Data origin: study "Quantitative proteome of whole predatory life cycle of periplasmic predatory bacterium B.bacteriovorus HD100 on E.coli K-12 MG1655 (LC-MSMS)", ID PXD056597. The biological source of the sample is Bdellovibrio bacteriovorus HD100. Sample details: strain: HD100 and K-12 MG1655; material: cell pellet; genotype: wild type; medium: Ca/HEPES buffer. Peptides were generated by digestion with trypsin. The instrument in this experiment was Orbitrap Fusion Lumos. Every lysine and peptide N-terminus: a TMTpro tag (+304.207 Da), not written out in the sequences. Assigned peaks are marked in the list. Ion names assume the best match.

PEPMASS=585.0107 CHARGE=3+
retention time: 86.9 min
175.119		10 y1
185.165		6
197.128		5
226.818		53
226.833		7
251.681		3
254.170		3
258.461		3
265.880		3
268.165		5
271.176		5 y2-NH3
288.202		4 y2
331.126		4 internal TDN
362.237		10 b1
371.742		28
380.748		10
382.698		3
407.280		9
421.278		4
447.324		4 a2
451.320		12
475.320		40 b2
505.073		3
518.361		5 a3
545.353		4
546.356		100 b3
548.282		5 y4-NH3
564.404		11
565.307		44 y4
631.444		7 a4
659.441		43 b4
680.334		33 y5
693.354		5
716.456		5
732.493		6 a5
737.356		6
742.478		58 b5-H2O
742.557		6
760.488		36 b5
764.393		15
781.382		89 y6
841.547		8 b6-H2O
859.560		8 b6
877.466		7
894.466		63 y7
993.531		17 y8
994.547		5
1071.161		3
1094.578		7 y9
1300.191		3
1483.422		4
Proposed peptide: GLALTVITDNYLR [secure, 99%]
Elemental formula: C73[13C]7H134N18[15N]2O23; Precursor mass error: -0.2 ppm; Intensity explained: 72%; Backbone bonds with an ion: 11 of 12; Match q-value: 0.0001; Protein match: Uncharacterized protein (Bd1448, Q6MN17); Location: 622-634; Organism: Bdellovibrio bacteriovorus; Neutral mass: 1752.010 Da; Stretches of unproven order: N10-Y11